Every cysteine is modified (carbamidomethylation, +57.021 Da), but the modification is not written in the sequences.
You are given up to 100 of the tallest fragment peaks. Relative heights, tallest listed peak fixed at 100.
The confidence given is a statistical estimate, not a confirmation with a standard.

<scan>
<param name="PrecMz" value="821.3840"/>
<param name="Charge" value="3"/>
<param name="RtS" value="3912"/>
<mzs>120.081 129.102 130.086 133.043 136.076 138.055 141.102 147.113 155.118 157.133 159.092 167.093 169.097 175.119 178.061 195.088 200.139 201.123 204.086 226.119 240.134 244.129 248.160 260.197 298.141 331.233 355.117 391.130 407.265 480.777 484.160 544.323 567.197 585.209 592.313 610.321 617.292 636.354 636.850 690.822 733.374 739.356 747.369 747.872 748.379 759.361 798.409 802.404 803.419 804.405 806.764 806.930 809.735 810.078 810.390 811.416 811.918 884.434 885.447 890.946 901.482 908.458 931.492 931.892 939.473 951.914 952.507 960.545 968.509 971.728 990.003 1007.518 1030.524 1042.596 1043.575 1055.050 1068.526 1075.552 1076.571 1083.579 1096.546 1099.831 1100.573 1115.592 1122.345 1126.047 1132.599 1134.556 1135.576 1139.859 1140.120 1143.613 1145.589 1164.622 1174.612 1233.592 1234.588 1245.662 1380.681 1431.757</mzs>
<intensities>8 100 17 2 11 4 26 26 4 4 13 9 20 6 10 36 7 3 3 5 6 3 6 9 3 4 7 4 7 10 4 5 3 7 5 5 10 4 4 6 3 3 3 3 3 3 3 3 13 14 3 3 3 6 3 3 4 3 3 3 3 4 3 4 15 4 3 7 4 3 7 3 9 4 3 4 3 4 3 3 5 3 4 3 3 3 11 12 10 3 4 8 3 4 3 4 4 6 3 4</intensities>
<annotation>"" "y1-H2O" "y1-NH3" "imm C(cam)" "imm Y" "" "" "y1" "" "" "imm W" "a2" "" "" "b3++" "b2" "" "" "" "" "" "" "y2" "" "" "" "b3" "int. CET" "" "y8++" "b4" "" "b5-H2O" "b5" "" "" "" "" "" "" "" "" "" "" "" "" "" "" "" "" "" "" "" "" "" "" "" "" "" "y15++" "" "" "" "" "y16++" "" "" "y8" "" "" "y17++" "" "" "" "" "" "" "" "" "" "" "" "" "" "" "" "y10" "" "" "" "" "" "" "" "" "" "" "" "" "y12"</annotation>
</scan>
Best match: GHCETPGEYWLGN(deam)DRISQLTK (confidence 0.98)
Elemental formula: C106H160N30O36S
Calculated monoisotopic mass: 2461.1332 Da
Precursor error: -1.2 ppm
Backbone bonds with an ion: 10 of 20
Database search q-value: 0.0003
Taxon: Dicentrarchus labrax

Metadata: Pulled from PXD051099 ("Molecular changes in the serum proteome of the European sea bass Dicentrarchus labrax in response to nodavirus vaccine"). Derived from Dicentrarchus labrax. Proteins were digested with trypsin. Instrument = Orbitrap Exploris 480.